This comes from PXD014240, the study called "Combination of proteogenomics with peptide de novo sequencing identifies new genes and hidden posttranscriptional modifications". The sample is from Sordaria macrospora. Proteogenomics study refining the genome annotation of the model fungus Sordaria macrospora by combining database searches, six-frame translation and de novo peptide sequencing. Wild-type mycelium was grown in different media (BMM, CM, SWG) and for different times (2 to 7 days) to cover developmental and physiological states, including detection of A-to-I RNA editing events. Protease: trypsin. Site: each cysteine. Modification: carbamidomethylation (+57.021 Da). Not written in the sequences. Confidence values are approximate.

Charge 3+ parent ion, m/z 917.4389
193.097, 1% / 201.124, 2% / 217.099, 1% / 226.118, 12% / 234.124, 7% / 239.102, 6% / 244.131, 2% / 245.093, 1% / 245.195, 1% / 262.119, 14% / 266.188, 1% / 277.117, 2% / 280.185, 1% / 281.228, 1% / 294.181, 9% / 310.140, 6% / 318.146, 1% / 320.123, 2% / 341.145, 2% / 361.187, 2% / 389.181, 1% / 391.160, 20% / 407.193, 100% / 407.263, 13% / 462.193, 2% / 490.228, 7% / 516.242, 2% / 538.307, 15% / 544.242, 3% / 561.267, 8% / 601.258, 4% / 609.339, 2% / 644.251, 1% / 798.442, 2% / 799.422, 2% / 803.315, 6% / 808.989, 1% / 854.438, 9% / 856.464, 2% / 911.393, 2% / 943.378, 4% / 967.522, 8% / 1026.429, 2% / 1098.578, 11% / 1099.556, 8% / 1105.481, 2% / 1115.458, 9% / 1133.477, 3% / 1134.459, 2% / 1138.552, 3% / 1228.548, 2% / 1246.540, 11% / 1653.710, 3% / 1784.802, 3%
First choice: NFEVAPPVLMPYGPADSDGTTAIPAGY [90%]
Chemical formula: C125H184N28O40S
Calculated mass: 2749.2945 Da
Precursor mass error: +0.1 ppm
Explained intensity: 72%
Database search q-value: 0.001
Taxon: Sordaria macrospora
Precursor neutral mass: 2749.295 Da
Peptide ends: one end was not made by the enzyme
Stretches of unproven order: N1-F2, P6-V8, M10-I23, G26-Y27
Assigned peaks: 226.12 (int(GPA)), 234.12 (a2), 239.10 (y2), 245.09 (b2-NH3), 262.12 (b2), 277.12 (int(FE)), 294.18 (int(PPV)), 310.14 (y3), 318.15 (int(PYG)), 341.15 (int(GPAD)), 389.18 (y4-H2O), 391.16 (b3), 407.19 (y4), 407.26 (int(PPVL)), 490.23 (b4), 538.31 (int(PPVLM)), 544.24 (b5-NH3), 561.27 (b5), 601.26 (int(PYGPAD)), 854.44 (b8), 967.52 (b9)